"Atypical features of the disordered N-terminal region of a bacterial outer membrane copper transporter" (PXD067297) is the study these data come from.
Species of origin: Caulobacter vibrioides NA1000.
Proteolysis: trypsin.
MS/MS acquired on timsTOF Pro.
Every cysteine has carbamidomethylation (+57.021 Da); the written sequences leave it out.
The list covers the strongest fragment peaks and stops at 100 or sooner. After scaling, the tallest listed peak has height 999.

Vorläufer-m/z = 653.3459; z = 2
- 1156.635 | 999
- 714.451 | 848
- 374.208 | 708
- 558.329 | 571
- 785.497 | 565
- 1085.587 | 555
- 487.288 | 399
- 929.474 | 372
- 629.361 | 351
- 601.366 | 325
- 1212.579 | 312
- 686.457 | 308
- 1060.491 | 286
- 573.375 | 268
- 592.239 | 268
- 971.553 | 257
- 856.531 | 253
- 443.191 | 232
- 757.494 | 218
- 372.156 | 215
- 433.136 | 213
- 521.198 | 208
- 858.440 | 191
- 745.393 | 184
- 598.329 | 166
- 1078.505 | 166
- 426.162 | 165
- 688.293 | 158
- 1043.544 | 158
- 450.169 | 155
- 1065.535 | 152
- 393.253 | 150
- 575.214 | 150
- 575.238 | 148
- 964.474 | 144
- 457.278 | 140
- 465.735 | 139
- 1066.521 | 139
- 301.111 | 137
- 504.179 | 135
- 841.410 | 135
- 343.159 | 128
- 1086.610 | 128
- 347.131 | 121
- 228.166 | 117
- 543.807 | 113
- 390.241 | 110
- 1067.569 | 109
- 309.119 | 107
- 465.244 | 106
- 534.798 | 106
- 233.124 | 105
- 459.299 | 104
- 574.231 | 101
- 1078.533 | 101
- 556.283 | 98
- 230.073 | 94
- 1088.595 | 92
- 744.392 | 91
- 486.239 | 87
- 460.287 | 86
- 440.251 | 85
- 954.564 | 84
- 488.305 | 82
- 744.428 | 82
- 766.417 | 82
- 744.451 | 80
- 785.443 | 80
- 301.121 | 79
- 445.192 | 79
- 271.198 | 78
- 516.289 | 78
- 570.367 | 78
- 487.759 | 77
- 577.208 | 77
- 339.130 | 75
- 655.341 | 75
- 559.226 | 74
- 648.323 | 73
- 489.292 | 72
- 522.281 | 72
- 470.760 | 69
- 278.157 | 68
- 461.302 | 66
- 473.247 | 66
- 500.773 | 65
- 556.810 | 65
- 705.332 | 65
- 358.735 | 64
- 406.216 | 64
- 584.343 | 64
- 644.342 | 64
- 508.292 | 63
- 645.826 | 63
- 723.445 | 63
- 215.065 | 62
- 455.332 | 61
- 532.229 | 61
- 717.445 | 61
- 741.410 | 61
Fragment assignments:
b2 228.166
ADN internal 301.111
PYL internal 374.208
YLL internal 390.241
b7²⁺ 393.253
y4-NH3 433.136
y4 450.169
PYLL internal 487.288
y5-NH3 504.179
y5 521.198
b10-NH3²⁺ 534.798
PYLLA internal 558.329
a5 573.375
y6-H2O 574.231
y6-NH3 575.214
b5-NH3 584.343
y6 592.239
b5 601.366
PYLLAA internal 629.361
p-H2O²⁺ 644.342
a6 686.457
y7-NH3 688.293
y7 705.332
b6 714.451
a7 757.494
b7 785.497
b8 856.531
b9 971.553
b10-H2O 1067.569
y10 1078.533
b10 1085.587
b11 1156.635
Plausible peptides:
- KVPYLLAADNAM | very strong, 99%
Molecular formula: C59H96N14O17S; Calculated monoisotopic mass: 1304.6799 Da; Precursor error: -2.0 ppm; Share of listed intensity explained: 55%; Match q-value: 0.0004; Peptide ends: one end was not made by the enzyme; Order not shown by the fragments: K1-V2, P3-L5